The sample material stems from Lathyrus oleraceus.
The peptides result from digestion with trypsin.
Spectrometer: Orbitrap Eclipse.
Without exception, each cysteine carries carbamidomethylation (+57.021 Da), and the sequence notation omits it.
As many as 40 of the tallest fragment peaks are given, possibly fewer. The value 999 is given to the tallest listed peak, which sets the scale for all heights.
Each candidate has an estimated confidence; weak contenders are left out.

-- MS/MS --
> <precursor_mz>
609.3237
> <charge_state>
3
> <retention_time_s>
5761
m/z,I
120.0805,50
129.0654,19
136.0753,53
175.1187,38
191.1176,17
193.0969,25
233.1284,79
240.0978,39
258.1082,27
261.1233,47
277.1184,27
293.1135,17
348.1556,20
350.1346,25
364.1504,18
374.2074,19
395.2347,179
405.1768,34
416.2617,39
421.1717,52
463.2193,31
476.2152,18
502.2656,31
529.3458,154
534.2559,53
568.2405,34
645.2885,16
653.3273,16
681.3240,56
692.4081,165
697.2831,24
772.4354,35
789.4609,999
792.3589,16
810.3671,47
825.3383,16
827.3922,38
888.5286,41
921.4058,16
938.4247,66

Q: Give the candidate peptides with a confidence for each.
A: IGYEAFEQVPYLQIR - firm, 99%

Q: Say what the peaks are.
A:
y1: 175.1187
y3: 416.2617
y4: 529.3458
y5: 692.4081
y6: 789.4609
y6²⁺: 395.2347
y7: 888.5286
b4: 463.2193
b5: 534.2559
b6: 681.3240
b7: 810.3671
b8: 938.4247
y6-NH3: 772.4354
b7-H2O: 792.3589
b8-NH3: 921.4058
a6: 653.3273
int(PY-CO): 233.1284
int(EQ-H2O): 240.0978
int(EQ): 258.1082
int(PY): 261.1233
int(FE): 277.1184
int(YE): 293.1135
int(EAF): 348.1556
int(GYE): 350.1346
int(YEA): 364.1504
int(PYL): 374.2074
int(FEQ): 405.1768
int(GYEA): 421.1717
int(AFEQ): 476.2152
int(PYLQ): 502.2656
F immonium: 120.0805
Y immonium: 136.0753

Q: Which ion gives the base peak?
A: Assignment for m/z 789.4609: y6, i.e. the last 6 residues (PYLQIR), charge 1+.